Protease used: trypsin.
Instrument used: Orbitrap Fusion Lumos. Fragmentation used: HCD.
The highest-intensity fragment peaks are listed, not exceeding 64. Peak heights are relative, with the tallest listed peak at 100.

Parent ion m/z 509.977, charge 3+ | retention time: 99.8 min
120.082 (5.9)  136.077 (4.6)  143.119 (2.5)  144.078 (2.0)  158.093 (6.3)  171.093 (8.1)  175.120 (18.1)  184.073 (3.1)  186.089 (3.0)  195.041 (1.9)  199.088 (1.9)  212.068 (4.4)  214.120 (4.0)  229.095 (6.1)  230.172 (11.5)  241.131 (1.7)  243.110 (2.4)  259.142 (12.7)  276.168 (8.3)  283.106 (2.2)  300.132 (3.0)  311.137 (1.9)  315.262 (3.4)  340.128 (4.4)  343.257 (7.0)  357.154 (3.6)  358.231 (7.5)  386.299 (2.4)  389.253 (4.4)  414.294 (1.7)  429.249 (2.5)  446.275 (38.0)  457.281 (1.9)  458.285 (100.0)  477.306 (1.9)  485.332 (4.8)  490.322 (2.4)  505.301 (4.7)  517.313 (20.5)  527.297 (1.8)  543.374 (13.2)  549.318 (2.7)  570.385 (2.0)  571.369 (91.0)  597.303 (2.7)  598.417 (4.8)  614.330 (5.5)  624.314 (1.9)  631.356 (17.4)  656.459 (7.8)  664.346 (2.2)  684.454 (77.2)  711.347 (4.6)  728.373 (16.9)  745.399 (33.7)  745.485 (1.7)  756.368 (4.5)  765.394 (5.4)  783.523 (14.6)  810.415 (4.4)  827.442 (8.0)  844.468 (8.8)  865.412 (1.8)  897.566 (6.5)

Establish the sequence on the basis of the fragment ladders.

For precursor m/z 509.977 and charge 3+: neutral mass 1526.909 Da.

y ladder from the C-terminus, baseline water + proton = 19.018:
y1 175.120: +156.102 = R
y2 276.168: +101.048 = T
y3 389.253: +113.085 = L/I
y4 446.275: +57.022 = G
y5 517.313: +71.038 = A
y6 631.356: +114.043 = N
y7 745.399: +114.043 = N
y8 844.468: +99.069 = V
Step from the final y ion to the whole peptide (MH+): 683.45 = an unread stretch

Reading the b ions from the N-terminus, with a proton (1.007) as the start:
b1 343.257: +342.250 = L/I with the terminal +229.16
b2 458.285: +115.028 = D
b3 571.369: +113.084 = L/I
b4 684.454: +113.085 = L/I
b5 783.523: +99.069 = V
b6 897.566: +114.043 = N

Sequence matched: [+229.1629]-IDILVNNAGITR (theoretical mass 1526.898 Da). The steps do not tell L from I, so the letters chosen there are not shown by the ladders.

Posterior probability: 99%
Marked peaks: y1 = 175.120; y2 = 276.168; y3 = 389.253; y4 = 446.275; y5 = 517.313; y6 = 631.356; y7 = 745.399; y8 = 844.468; b1 = 343.257; b2 = 458.285; b3 = 571.369; b4 = 684.454; b5 = 783.523; b6 = 897.566; y1-NH3 = 158.093; y2-NH3 = 259.142; y4-NH3 = 429.249; y6-NH3 = 614.330; y7-NH3 = 728.373; y8-NH3 = 827.442; a1 = 315.262; a3 = 543.374; a4 = 656.459; internal NA = 186.089; internal VN = 214.120; internal NN = 229.095; internal NAG = 243.110; internal NNA = 300.132; internal NNAG = 357.154; tag ion = 230.172